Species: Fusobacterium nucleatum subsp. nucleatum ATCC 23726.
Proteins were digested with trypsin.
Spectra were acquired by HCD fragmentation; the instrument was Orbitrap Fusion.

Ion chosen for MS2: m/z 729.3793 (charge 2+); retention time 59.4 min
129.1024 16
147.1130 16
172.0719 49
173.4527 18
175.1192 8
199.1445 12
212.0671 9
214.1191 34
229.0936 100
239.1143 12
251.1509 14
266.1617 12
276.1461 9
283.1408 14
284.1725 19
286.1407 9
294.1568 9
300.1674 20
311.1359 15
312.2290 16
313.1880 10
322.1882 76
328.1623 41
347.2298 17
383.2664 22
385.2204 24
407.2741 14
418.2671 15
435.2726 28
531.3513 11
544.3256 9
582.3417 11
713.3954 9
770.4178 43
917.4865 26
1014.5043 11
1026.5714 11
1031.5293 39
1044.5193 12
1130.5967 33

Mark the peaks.
y1+ = 147.1130 | y2+ = 284.1725 | y3+ = 385.2204 | y7+ = 713.3954 | y8+ = 770.4178 | y9+ = 917.4865 | y10+ = 1031.5293 | y11+ = 1130.5967 | b2+ = 172.0719 | b3+ = 229.0936 | b4+ = 328.1623 | y1-H2O+ = 129.1024 | y2-H2O+ = 266.1617 | y10-NH3+ = 1014.5043 | b3-NH3+ = 212.0671 | b4-NH3+ = 311.1359 | a4+ = 300.1674 | int VV = 199.1445 | int VN = 214.1191 | int TH = 239.1143 | int VVN = 313.1880

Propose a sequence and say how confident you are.
NGGVVNFGGGTITHK
Probability correct: 0.99

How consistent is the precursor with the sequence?
The m/z calculates to 729.3784, so the error is +1.2 ppm.

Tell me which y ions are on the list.
y1, y2, y3, y7, y8, y9, y10 and y11.

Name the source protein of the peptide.
Autotransporter domain-containing protein (HMPREF0397_1414, D5RDX9), residues 973 to 987.

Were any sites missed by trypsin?
It has none.